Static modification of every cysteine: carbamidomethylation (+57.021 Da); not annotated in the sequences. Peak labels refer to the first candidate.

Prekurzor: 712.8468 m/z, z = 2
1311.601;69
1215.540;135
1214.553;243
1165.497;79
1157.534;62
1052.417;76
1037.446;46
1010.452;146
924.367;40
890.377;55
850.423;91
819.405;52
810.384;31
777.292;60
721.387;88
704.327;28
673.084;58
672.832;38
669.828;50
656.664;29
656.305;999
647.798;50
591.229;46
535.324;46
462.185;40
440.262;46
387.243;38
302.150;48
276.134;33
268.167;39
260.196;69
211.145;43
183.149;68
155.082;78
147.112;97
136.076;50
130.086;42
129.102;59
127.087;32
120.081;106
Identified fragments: [(120.081, "imm F"), (127.087, "PG-CO internal"), (129.102, "y1-H2O+"), (130.086, "y1-NH3+"), (147.112, "y1+"), (155.082, "PG internal"), (183.149, "a2+"), (211.145, "b2+"), (260.196, "y2+"), (268.167, "b3+"), (276.134, "FQ internal"), (302.150, "PGF internal"), (535.324, "y4+"), (647.798, "y11-NH3++"), (656.305, "y11++"), (704.327, "p-NH3++"), (721.387, "y6+"), (850.423, "y7+"), (890.377, "b8+"), (1010.452, "y8+"), (1037.446, "b9+"), (1157.534, "y9+"), (1165.497, "b10+"), (1214.553, "y10+"), (1311.601, "y11+")]
Candidate peptides:
1. IPGFCEGEFQIK | 0.99
PTMs: only the fixed ones | Theoretical neutral mass: 1423.6806 Da | Error: -1.1 ppm | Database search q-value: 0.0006 | From protein: Serine incorporator 3 (Serinc3, Q5U2V2) | Precursor neutral mass: 1423.679 Da | Residues the ladder does not order: G7-E8

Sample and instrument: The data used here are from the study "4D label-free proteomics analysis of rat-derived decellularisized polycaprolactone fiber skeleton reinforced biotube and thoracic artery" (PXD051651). Species sampled: Rattus norvegicus. Experimental condition: material: decellularized polycaprolactone fiber reinforced biotube. Proteolysis: trypsin. Spectra were recorded on Orbitrap Fusion using HCD fragmentation.